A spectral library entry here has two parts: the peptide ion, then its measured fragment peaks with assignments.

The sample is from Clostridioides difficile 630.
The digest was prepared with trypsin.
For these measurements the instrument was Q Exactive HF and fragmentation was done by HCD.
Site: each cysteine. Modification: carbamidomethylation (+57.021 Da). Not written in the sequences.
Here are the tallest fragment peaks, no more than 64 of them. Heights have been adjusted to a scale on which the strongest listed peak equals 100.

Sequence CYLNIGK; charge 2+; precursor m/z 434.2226
picco 767.3939: 5
picco 707.4105: 16 <y6>
picco 667.3423: 2
picco 666.3492: 7
picco 551.2296: 4 <b4>
picco 544.3461: 52 <y5>
picco 534.2137: 2
picco 533.2221: 9 <b4-H2O>
picco 527.3209: 4 <y5-NH3>
picco 496.2419: 2
picco 437.1858: 9 <b3>
picco 431.2616: 29 <y4>
picco 425.2178: 6 <parent-H2O++>
picco 419.1719: 3 <b3-H2O>
picco 414.2345: 12 <y4-NH3>
picco 396.2255: 2
picco 391.1985: 13 <internal-YLN>
picco 381.2145: 4
picco 375.2369: 7
picco 341.2194: 4 <internal-LNI>
picco 324.1017: 19 <b2>
picco 317.2189: 33 <y3>
picco 307.0757: 2
picco 306.0924: 3 <b2-H2O>
picco 305.9965: 2
picco 296.1066: 100 <a2>
picco 285.1548: 4 <internal-NIG>
picco 279.0794: 34
picco 278.0958: 6
picco 277.1551: 5 <internal-YL>
picco 251.0848: 12
picco 249.1606: 6 <internal-YL-CO>
picco 234.1441: 2
picco 234.0579: 3
picco 233.0924: 5
picco 228.1346: 38 <internal-LN>
picco 228.1098: 2
picco 211.1079: 5
picco 210.9509: 2
picco 210.2107: 7
picco 205.0974: 13
picco 204.1346: 57 <y2>
picco 201.1231: 2
picco 200.1392: 11 <internal-LN-CO>
picco 188.0704: 7
picco 187.1078: 5 <y2-NH3>
picco 186.1237: 13 <y2-H2O>
picco 183.1125: 4
picco 175.1188: 2
picco 173.1285: 11
picco 161.0381: 7
picco 147.1130: 19 <y1>
picco 144.0115: 4
picco 143.1182: 7
picco 141.1022: 2
picco 136.0759: 30 <Imm-Y>
picco 133.0433: 32 <a1>
picco 130.0867: 16 <y1-NH3>
picco 129.1025: 38 <y1-H2O>
picco 128.1071: 5
picco 120.0811: 5
picco 116.0171: 8
picco 102.0014: 6
picco 101.0059: 2
Chance of being right: 0.98